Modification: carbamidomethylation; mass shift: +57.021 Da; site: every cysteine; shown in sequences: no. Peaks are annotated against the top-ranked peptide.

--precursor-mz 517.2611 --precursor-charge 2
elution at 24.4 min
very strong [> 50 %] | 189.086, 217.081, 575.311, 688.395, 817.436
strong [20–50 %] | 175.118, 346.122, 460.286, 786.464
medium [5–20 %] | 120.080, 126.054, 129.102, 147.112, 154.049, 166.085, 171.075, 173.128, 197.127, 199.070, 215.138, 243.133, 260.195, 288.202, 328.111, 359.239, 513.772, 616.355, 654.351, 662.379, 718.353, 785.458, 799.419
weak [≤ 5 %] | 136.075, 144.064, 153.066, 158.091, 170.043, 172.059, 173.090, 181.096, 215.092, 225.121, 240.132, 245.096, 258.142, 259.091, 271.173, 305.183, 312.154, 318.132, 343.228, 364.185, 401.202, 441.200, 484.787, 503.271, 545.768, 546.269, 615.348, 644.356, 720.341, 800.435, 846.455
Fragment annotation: a2 189.086, y7 817.436, b2 217.081, y5 575.311, y6 688.395, y4 460.286, b3 346.122, y1 175.118, int. EI-CO 215.138, y7-H2O 799.419, y3 359.239, y2 288.202, b2-H2O 199.070, int. EI 243.133, b3-H2O 328.111, int. IDTA 401.202, y1-NH3 158.091, y2-NH3 271.173, int. EI-H2O 225.121, int. EE 259.091, int. TA 173.090, b4-H2O 441.200
Sequence: SEEIDTALR (99%)
Modified residues: none; Formula: C42H72N12O18; Theoretical neutral mass: 1032.5088 Da; Cleavages seen: 7 of 8; Species: Caenorhabditis elegans; Observed mass: 1032.508 Da; Order not shown by the fragments: S1-E2

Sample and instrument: This one is from Caenorhabditis elegans. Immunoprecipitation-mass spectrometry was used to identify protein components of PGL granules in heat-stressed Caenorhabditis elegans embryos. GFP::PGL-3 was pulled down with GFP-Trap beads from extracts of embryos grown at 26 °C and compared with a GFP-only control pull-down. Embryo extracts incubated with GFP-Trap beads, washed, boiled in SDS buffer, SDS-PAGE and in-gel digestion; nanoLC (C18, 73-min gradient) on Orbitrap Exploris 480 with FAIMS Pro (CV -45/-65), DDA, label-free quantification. Recorded for this sample: material: embryos; treatment: heat stress (26 °C); extract: GFP-Trap immunoprecipitation. Enzyme used for proteolysis: trypsin. The instrument in this experiment was Orbitrap Exploris 480; ions were fragmented by HCD.